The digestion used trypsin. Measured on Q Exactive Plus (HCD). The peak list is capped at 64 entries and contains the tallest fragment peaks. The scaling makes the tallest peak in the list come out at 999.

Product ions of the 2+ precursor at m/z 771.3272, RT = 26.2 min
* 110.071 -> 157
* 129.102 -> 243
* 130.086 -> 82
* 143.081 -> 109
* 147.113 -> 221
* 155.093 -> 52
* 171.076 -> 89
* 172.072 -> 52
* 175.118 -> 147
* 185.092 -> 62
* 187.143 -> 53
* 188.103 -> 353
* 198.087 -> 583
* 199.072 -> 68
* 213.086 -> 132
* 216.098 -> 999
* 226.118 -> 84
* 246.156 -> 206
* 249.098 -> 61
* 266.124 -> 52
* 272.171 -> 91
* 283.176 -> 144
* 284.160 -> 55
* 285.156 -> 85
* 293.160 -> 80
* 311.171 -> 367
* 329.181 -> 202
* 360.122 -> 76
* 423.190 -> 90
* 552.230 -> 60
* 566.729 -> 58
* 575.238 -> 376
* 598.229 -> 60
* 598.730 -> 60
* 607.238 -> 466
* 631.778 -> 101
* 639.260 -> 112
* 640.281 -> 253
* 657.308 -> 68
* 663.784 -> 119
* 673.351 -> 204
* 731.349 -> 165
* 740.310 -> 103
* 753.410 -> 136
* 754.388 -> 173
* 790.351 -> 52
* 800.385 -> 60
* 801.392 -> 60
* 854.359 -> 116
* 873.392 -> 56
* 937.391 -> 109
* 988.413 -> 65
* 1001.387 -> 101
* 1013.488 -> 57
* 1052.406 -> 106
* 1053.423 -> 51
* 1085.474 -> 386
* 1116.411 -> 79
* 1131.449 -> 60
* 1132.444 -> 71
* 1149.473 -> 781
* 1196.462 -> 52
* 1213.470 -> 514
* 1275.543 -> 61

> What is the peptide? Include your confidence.
* NTLPDM[Oxidation]NTSEM[Oxidation]EK: 99%

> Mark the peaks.
129.10 y1-H2O, 130.09 y1-NH3, 147.11 y1, 185.09 PD-CO internal, 188.10 a2, 198.09 b2-H2O, 199.07 b2-NH3, 213.09 PD internal, 216.10 b2, 311.17 b3-H2O, 329.18 b3, 360.12 PDM[Oxidation] internal, 423.19 y3, 552.23 y4, 575.24 y10-CH4SO++, 598.23 y10-H2O++, 598.73 y10-NH3++, 607.24 y10++, 631.78 y11-CH4SO++, 639.26 y5, 663.78 y11++, 740.31 y6, 790.35 y7-CH4SO, 854.36 y7, 937.39 y8-CH4SO, 1001.39 y8, 1116.41 y9, 1149.47 y10-CH4SO, 1213.47 y10

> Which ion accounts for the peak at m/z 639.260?
m/z 639.260 is assigned as y5, that is, the last 5 residues (SEMEK), charge 1+.

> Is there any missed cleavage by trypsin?
Count: 0.

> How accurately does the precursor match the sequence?
A theoretical m/z of 771.3265 puts the error at +0.9 ppm.

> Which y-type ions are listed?
y1, y3, y4, y5, y6, y7, y8, y9, y10 and y11.